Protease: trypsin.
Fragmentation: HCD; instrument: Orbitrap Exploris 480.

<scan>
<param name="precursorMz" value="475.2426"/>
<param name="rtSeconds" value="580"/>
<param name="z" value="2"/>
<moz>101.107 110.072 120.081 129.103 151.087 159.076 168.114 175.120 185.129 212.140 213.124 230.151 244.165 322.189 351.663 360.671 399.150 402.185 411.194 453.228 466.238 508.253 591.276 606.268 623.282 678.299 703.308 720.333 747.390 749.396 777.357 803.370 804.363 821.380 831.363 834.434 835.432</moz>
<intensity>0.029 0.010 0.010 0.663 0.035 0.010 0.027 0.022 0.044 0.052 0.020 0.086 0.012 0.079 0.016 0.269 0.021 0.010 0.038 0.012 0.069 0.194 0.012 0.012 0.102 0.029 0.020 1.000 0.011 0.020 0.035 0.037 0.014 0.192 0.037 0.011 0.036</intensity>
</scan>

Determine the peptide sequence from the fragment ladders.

Precursor m/z 475.2426 at 2+ works out to 948.471 Da neutral mass.

Reading from the C-terminal end, the y series starts at water plus a proton (19.018):
y1 175.120: +156.102 = R
y2 322.189: +147.069 = F
y 508.253: +186.064 = maybe W, or A + D, or E + G; order not shown
y 623.282: +115.029 = D
y 720.333: +97.051 = P
y 821.380: +101.047 = T
Step from the final y ion to the whole peptide (MH+): 128.10 = K

The steps fix KTPD[186.064]FR, where a mass stands for residues that they leave open.

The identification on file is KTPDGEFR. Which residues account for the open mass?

GE weighs 186.064, for the gap of 186.064.
Whole peptide: calculated 948.466 Da, measured 948.471.

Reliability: firm, 99%
Identified fragments: a1+ = 101.107, immonium F = 120.081, y1+ = 175.120, b2-H2O+ = 212.140, b2-NH3+ = 213.124, b2+ = 230.151, y2+ = 322.189, y6-H2O++ = 351.663, y6++ = 360.671, int PDGE = 399.150, y7-H2O++ = 402.185, y7++ = 411.194, precursor-H2O++ = 466.238, y4+ = 508.253, y5+ = 623.282, y6-NH3+ = 703.308, y6+ = 720.333, y7-H2O+ = 803.370, y7+ = 821.380